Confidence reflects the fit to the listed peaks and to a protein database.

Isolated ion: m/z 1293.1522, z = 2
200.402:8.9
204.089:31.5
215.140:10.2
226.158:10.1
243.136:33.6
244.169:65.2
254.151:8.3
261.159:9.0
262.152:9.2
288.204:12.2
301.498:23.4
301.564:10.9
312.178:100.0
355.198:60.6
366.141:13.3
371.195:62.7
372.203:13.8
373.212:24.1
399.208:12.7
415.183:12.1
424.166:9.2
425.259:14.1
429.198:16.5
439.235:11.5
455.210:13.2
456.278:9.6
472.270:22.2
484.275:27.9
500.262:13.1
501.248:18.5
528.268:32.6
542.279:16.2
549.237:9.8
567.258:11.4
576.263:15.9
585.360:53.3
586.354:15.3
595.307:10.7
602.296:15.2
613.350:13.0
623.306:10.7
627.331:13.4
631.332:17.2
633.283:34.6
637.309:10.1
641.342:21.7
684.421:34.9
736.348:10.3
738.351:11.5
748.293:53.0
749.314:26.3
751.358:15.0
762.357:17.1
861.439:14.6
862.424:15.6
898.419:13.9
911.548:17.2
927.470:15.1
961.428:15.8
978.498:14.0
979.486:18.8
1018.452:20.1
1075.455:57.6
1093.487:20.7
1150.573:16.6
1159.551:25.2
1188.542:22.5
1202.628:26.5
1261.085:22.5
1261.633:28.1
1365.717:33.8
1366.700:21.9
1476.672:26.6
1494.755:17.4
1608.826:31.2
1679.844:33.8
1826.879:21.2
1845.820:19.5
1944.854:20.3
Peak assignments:
215.140: a2
243.136: b2
312.178: y2
415.183: internal-EVDA
425.259: y3
528.268: b5
576.263: y4
633.283: y5
641.342: b6
738.351: y15^2
748.293: y6
961.428: y9
1018.452: y10
1075.455: y11
1188.542: y12
1845.820: y19
Peptide: LEVDAIVNAANSSLLGGGGVDGC(triox)IHR
ID confidence: high
Molecular formula: C106H177N33O40S; Calculated mass: 2584.2551 Da; Precursor mass error: +13.4 ppm; Backbone bonds with an ion: 14 of 25; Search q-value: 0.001; Source protein: ADP-ribose glycohydrolase MACROD1 (MACROD1, Q9BQ69); Species: Homo sapiens; Stretches of unproven order: L1-E2, V3-A5, N8-N11, S12-L14, G18-V20, H25-R26

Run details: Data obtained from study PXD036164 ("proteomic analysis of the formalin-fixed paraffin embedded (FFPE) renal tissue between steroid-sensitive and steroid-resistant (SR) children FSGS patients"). Source species: Homo sapiens. The peptides come from proteins digested with trypsin. Acquired on Q Exactive HF with HCD.